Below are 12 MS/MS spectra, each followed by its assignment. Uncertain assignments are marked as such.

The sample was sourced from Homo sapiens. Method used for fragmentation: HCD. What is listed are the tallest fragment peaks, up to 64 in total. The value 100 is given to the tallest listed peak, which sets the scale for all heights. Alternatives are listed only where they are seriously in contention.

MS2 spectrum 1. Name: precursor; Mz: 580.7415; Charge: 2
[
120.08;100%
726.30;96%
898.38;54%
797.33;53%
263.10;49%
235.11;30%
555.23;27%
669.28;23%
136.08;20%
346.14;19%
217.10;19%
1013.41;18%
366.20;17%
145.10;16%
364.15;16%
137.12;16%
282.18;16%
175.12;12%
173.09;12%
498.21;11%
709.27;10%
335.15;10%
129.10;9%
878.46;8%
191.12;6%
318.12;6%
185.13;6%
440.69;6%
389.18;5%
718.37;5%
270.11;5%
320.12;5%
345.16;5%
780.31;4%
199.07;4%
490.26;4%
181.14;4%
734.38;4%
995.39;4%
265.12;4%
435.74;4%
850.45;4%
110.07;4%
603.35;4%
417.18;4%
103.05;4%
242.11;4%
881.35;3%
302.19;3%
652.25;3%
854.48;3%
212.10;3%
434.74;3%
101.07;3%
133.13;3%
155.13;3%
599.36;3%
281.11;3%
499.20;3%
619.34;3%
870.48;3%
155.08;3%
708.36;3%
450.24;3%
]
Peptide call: FDTAGNGYC[Carbamidomethyl]R
Chance of being right: 0.99
Labelled peaks: 175.12 = y(1), 335.15 = y(2), 498.21 = y(3), 555.23 = y(4), 669.28 = y(5), 726.30 = y(6), 797.33 = y(7), 898.38 = y(8), 1013.41 = y(9), 263.10 = b(2), 364.15 = b(3), 652.25 = y(5)-NH3, 709.27 = y(6)-NH3, 780.31 = y(7)-NH3, 881.35 = y(8)-NH3, 440.69 = y(8)-H2O++, 995.39 = y(9)-H2O, 346.14 = b(3)-H2O, 417.18 = b(4)-H2O, 235.11 = a(2), 145.10 = int(TA-CO), 155.08 = int(TA-H2O), 173.09 = int(TA), 120.08 = imm. F, 136.08 = imm. Y

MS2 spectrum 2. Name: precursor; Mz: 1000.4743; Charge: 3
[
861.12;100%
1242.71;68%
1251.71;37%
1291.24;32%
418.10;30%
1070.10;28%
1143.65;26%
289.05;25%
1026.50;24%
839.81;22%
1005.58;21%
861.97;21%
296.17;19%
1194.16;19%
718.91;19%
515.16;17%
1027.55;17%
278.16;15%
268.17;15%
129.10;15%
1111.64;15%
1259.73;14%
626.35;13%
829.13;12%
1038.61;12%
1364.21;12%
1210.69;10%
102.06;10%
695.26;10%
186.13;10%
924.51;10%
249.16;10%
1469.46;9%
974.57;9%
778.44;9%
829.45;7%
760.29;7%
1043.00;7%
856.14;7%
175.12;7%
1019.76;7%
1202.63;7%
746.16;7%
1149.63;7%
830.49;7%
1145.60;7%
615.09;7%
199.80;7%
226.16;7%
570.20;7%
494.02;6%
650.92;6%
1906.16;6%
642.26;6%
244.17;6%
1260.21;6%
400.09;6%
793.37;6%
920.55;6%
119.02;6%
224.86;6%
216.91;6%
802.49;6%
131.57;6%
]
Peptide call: C[Carbamidomethyl]EEPPTFEAM[Oxidation]ELIGKPKPYYEIGER
Chance of being right: 0.60
Labelled peaks: 175.12 = y(1), 1026.50 = y(8), 102.06 = imm. E

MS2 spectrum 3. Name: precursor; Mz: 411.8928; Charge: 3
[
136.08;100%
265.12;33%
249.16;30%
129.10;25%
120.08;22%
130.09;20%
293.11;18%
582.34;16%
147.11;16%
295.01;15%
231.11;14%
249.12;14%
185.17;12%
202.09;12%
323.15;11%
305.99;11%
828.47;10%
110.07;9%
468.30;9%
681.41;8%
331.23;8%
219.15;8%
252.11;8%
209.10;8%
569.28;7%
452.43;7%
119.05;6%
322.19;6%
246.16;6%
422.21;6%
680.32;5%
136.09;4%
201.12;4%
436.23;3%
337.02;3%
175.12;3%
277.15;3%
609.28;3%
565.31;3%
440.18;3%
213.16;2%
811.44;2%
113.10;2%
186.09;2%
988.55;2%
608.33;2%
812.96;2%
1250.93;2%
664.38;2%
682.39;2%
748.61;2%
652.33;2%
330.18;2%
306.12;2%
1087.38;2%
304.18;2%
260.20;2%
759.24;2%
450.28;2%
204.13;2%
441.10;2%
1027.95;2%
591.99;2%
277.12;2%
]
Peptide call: IYEFVNHAIK
Chance of being right: 0.99
Labelled peaks: 147.11 = y(1), 260.20 = y(2), 331.23 = y(3), 468.30 = y(4), 582.34 = y(5), 681.41 = y(6), 828.47 = y(7), 277.15 = b(2), 129.10 = y(1)-H2O, 130.09 = y(1)-NH3, 450.28 = y(4)-H2O, 565.31 = y(5)-NH3, 664.38 = y(6)-NH3, 811.44 = y(7)-NH3, 249.16 = a(2), 209.10 = int(HA), 249.12 = int(EF-CO), 252.11 = int(NH), 265.12 = int(YE-CO), 277.12 = int(EF), 293.11 = int(YE), 322.19 = int(HAI), 323.15 = int(NHA), 422.21 = int(VNHA), 436.23 = int(NHAI), 440.18 = int(YEF), 110.07 = imm. H, 120.08 = imm. F, 136.08 = imm. Y

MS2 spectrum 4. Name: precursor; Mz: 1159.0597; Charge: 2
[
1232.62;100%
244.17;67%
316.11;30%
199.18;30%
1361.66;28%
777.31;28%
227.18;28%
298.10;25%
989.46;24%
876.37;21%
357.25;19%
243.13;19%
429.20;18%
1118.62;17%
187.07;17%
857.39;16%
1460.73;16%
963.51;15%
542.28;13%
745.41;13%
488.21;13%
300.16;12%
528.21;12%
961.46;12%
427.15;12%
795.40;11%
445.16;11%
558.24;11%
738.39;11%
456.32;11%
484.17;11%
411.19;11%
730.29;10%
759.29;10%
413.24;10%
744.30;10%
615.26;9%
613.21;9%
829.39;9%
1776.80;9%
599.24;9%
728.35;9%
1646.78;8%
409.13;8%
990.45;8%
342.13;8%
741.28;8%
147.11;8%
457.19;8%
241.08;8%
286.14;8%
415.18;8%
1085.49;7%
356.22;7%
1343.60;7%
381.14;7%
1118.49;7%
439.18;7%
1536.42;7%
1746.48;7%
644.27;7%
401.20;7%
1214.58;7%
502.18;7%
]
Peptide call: ILEGEEGEVEPGDFASSDVLPK
Chance of being right: 0.99
Labelled peaks: 147.11 = y(1), 244.17 = y(2), 357.25 = y(3), 456.32 = y(4), 745.41 = y(7), 963.51 = y(9), 1232.62 = y(12), 1361.66 = y(13), 1460.73 = y(14), 1646.78 = y(16), 227.18 = b(2), 356.22 = b(3), 413.24 = b(4), 542.28 = b(5), 728.35 = b(7), 857.39 = b(8), 1085.49 = b(10), 199.18 = a(2), 829.39 = a(8), 187.07 = int(EG), 243.13 = int(LE), 286.14 = int(GEV), 298.10 = int(EGE-H2O), 300.16 = int(LEG), 316.11 = int(EGE), 415.18 = int(EGEV), 429.20 = int(LEGE), 445.16 = int(EGEE), 488.21 = int(PGDFA)

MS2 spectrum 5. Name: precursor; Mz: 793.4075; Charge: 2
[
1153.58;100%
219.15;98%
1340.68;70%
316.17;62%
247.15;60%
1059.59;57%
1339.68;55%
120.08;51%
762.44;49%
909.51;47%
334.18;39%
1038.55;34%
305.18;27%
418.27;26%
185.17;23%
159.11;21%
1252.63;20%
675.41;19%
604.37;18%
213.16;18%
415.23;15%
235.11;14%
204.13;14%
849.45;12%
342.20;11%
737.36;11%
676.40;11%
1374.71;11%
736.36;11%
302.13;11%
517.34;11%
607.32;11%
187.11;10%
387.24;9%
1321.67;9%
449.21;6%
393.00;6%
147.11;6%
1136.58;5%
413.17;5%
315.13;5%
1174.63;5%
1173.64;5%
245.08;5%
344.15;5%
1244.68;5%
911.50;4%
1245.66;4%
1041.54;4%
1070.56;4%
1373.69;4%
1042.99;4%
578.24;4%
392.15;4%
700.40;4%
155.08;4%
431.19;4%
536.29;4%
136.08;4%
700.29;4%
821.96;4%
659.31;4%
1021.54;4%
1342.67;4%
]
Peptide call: VFSVDEFSASVLTGK
Chance of being right: 0.90
Labelled peaks: 147.11 = y(1), 204.13 = y(2), 305.18 = y(3), 418.27 = y(4), 517.34 = y(5), 604.37 = y(6), 675.41 = y(7), 762.44 = y(8), 909.51 = y(9), 1038.55 = y(10), 1153.58 = y(11), 1339.68 = y(13), 247.15 = b(2), 334.18 = b(3), 187.11 = y(2)-NH3, 1321.67 = y(13)-H2O, 316.17 = b(3)-H2O, 415.23 = b(4)-H2O, 219.15 = a(2), 185.17 = int(VL-CO), 213.16 = int(VL), 235.11 = int(FS), 245.08 = int(DE), 302.13 = int(SVD), 344.15 = int(VDE), 392.15 = int(DEF), 449.21 = int(FSVD), 120.08 = imm. F, 1340.68 = y(13) 13C

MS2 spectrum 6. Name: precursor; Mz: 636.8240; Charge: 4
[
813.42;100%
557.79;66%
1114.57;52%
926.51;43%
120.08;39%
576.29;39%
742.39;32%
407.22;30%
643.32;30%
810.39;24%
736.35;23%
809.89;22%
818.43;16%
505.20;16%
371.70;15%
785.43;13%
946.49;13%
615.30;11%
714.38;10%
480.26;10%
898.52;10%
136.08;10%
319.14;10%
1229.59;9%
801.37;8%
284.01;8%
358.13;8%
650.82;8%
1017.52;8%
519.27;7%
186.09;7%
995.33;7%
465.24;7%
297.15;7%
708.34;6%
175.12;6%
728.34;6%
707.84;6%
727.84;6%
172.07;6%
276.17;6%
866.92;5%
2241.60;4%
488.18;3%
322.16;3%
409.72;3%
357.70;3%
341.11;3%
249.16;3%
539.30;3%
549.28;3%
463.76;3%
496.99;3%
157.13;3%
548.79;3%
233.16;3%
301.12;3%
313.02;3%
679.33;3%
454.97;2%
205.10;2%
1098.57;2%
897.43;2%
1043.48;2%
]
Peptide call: PRPEYVAIFGN[Deamidated]ADPAQKGGWTRI
Chance of being right: 0.60
Competing matches: PRPEYVAIFGNADPAQ[Deamidated]KGGWTRI [0.30]
The fragments leave the site open.
Labelled peaks for the leading candidate: 549.28 = y(20)++++, 480.26 = b(4), 643.32 = b(5), 322.16 = b(5)++, 742.39 = b(6), 371.70 = b(6)++, 813.42 = b(7), 407.22 = b(7)++, 926.51 = b(8), 463.76 = b(8)++, 707.84 = b(13)-NH3++, 785.43 = a(7), 898.52 = a(8), 205.10 = int(FG), 297.15 = int(PAQ), 539.30 = int(PAQKGG), 120.08 = imm. F, 136.08 = imm. Y, 708.34 = b(13)-NH3++ 13C

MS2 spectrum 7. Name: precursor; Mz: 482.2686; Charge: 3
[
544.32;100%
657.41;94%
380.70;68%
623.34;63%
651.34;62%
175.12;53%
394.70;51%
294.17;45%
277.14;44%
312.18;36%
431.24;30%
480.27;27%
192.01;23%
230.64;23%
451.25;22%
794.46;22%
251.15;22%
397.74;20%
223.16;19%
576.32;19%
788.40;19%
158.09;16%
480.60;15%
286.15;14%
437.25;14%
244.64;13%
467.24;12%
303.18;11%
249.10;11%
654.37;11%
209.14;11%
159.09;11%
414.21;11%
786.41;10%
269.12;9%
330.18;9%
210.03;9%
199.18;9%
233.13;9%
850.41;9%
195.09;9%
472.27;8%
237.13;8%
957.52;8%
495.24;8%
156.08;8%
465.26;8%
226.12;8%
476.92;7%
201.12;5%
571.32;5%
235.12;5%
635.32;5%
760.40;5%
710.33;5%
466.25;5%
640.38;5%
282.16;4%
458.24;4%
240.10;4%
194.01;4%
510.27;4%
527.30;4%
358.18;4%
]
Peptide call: HRPPYHLLQQR
Chance of being right: 0.99
Labelled peaks: 175.12 = y(1), 303.18 = y(2), 431.24 = y(3), 544.32 = y(4), 657.41 = y(5), 794.46 = y(6), 397.74 = y(6)++, 957.52 = y(7), 576.32 = y(9)++, 654.37 = y(10)++, 294.17 = b(2), 244.64 = b(4)++, 651.34 = b(5), 788.40 = b(6), 394.70 = b(6)++, 451.25 = b(7)++, 158.09 = y(1)-NH3, 286.15 = y(2)-NH3, 414.21 = y(3)-NH3, 527.30 = y(4)-NH3, 640.38 = y(5)-NH3, 277.14 = b(2)-NH3, 623.34 = a(5), 760.40 = a(6), 223.16 = int(HL-CO), 251.15 = int(HL), 358.18 = int(PPY), 495.24 = int(PPYH)

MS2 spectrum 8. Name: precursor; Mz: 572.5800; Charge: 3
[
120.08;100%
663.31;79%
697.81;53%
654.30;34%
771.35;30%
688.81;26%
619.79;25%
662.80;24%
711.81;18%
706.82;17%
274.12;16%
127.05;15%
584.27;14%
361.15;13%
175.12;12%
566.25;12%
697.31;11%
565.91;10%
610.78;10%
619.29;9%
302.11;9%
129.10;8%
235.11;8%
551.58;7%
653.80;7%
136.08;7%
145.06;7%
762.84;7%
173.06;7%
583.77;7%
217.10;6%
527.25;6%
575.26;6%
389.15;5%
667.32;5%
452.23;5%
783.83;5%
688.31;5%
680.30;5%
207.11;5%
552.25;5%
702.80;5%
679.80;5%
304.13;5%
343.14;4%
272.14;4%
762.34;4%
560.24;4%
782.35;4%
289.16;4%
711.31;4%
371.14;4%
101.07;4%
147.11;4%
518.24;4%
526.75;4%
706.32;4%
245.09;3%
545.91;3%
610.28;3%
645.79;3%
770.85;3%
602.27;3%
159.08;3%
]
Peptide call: [Acetyl]-DFSSANNRDNTYNR
Chance of being right: 0.90
Labelled peaks: 175.12 = y(1), 289.16 = y(2), 452.23 = y(3), 667.32 = y(5), 782.35 = y(6), 526.75 = y(8)++, 583.77 = y(9)++, 619.29 = y(10)++, 662.80 = y(11)++, 706.32 = y(12)++, 272.14 = y(2)-NH3, 518.24 = y(8)-NH3++, 575.26 = y(9)-NH3++, 610.28 = y(10)-H2O++, 610.78 = y(10)-NH3++, 653.80 = y(11)-H2O++, 654.30 = y(11)-NH3++, 697.31 = y(12)-H2O++, 697.81 = y(12)-NH3++, 770.85 = y(13)-H2O++, 771.35 = y(13)-NH3++, 159.08 = int(SA), 207.11 = int(FS-CO), 217.10 = int(FS-H2O), 235.11 = int(FS), 120.08 = imm. F, 136.08 = imm. Y

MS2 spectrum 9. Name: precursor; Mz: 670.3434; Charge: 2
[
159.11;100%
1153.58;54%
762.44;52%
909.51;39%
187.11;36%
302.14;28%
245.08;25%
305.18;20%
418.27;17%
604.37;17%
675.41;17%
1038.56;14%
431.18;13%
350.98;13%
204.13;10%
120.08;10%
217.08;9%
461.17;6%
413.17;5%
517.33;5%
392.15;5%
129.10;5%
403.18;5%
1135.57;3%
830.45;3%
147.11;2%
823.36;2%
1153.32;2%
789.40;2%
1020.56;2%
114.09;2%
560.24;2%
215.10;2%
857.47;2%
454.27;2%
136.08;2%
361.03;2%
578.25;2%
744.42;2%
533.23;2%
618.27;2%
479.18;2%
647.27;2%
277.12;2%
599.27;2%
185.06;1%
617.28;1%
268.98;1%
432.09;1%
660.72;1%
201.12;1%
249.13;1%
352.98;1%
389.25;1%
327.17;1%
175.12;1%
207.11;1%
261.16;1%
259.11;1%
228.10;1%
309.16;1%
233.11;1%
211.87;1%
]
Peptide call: SVDEFSASVLTGK
Chance of being right: 0.99
Labelled peaks: 147.11 = y(1), 204.13 = y(2), 305.18 = y(3), 418.27 = y(4), 517.33 = y(5), 604.37 = y(6), 675.41 = y(7), 762.44 = y(8), 909.51 = y(9), 1038.56 = y(10), 1153.58 = y(11), 187.11 = b(2), 302.14 = b(3), 431.18 = b(4), 578.25 = b(5), 823.36 = b(8), 129.10 = y(1)-H2O, 1135.57 = y(11)-H2O, 413.17 = b(4)-H2O, 560.24 = b(5)-H2O, 647.27 = b(6)-H2O, 159.11 = a(2), 403.18 = a(4), 215.10 = int(VD), 217.08 = int(DE-CO), 245.08 = int(DE), 249.13 = int(EF-CO), 259.11 = int(EF-H2O), 277.12 = int(EF), 392.15 = int(DEF), 479.18 = int(DEFS), 120.08 = imm. F

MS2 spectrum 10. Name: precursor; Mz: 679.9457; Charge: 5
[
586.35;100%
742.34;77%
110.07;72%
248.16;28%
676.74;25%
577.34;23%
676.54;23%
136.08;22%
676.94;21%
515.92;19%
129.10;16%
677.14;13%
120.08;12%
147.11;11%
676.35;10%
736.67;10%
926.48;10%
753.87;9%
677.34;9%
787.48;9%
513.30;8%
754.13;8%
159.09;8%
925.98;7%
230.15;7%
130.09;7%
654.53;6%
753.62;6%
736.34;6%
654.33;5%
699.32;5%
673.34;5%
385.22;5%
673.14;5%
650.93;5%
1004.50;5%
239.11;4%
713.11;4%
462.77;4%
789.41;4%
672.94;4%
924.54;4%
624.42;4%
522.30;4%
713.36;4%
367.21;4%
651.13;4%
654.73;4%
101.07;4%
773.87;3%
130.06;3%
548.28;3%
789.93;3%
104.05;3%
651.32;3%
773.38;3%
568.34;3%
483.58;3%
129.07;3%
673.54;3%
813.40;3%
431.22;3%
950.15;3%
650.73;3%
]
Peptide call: EQRYQRGLERNDSWGSFDLRAAIVYHTK
Chance of being right: 0.90
Labelled peaks: 147.11 = y(1), 248.16 = y(2), 385.22 = y(3), 548.28 = y(4), 586.35 = y(10)++, 925.98 = y(16)++, 431.22 = b(6)++, 773.38 = b(12)++, 515.92 = b(12)+++, 742.34 = b(18)+++, 950.15 = b(24)+++, 1004.50 = b(25)+++, 129.10 = y(1)-H2O, 130.09 = y(1)-NH3, 230.15 = y(2)-H2O, 367.21 = y(3)-H2O, 577.34 = y(10)-H2O++, 676.35 = prec-H2O^5, 676.54 = prec-NH3^5, 239.11 = int(HT), 101.07 = imm. Q, 110.07 = imm. H, 120.08 = imm. F, 136.08 = imm. Y, 159.09 = imm. W, 676.74 = prec-NH3^5 13C, 676.94 = prec-NH3^5 13C2, 677.14 = prec-NH3^5 13C3, 773.87 = b(12)++ 13C, 926.48 = y(16)++ 13C

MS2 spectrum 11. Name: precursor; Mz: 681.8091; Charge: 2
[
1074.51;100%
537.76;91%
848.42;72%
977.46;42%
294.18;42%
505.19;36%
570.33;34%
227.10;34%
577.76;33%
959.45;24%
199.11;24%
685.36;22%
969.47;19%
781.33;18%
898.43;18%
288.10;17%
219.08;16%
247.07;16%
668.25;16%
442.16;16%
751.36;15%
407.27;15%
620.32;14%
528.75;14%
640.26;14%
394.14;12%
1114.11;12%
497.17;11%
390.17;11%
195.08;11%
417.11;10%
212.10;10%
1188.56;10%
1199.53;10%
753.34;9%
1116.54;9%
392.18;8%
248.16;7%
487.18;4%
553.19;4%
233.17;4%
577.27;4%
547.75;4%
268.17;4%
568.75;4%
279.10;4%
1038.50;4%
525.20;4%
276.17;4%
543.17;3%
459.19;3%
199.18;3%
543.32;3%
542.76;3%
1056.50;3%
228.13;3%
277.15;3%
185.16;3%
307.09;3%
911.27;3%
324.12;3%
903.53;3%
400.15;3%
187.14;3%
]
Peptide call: [Carbamyl]-MNPEYDYLFK
Chance of being right: 0.99
Labelled peaks: 294.18 = y(2), 407.27 = y(3), 570.33 = y(4), 685.36 = y(5), 848.42 = y(6), 977.46 = y(7), 1074.51 = y(8), 537.76 = y(8)++, 1188.56 = y(9), 276.17 = y(2)-H2O, 277.15 = y(2)-NH3, 959.45 = y(7)-H2O, 1056.50 = y(8)-H2O, 528.75 = y(8)-H2O++, 199.11 = int(PE-CO), 212.10 = int(NP), 227.10 = int(PE), 279.10 = int(YD), 390.17 = int(PEY), 392.18 = int(DYL), 442.16 = int(YDY), 505.19 = int(PEYD)

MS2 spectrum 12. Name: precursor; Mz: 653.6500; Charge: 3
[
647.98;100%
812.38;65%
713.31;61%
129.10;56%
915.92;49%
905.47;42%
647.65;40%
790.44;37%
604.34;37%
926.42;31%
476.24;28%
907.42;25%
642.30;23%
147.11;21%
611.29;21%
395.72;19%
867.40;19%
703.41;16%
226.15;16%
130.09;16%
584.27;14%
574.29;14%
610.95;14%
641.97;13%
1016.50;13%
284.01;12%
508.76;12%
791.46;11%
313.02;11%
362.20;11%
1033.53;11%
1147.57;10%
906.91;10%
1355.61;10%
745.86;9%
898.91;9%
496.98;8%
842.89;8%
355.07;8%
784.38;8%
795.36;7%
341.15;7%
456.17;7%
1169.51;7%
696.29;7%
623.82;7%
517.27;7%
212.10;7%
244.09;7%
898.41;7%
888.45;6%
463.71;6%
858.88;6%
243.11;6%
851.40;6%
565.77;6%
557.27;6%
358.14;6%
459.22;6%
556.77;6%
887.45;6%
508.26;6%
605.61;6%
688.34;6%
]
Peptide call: KPNEDEVNQDSVKKNSQ
Chance of being right: 0.98
Labelled peaks: 476.24 = y(4), 604.34 = y(5), 703.41 = y(6), 790.44 = y(7), 395.72 = y(7)++, 905.47 = y(8), 1033.53 = y(9), 517.27 = y(9)++, 1147.57 = y(10), 574.29 = y(10)++, 623.82 = y(11)++, 688.34 = y(12)++, 745.86 = y(13)++, 867.40 = y(15)++, 915.92 = y(16)++, 610.95 = y(16)+++, 226.15 = b(2), 584.27 = b(5), 713.31 = b(6), 812.38 = b(7), 926.42 = b(8), 463.71 = b(8)++, 1169.51 = b(10), 1355.61 = b(12), 459.22 = y(4)-NH3, 887.45 = y(8)-H2O, 888.45 = y(8)-NH3, 1016.50 = y(9)-NH3, 508.26 = y(9)-H2O++, 508.76 = y(9)-NH3++, 565.77 = y(10)-NH3++, 858.88 = y(15)-NH3++, 906.91 = y(16)-H2O++, 907.42 = y(16)-NH3++, 696.29 = b(6)-NH3, 795.36 = b(7)-NH3, 784.38 = a(7), 647.65 = prec-H2O+++, 647.98 = prec-NH3+++, 212.10 = int(PN), 243.11 = int(NQ), 244.09 = int(NE), 341.15 = int(PNE), 358.14 = int(NQD), 456.17 = int(PNED), 611.29 = y(16)+++ 13C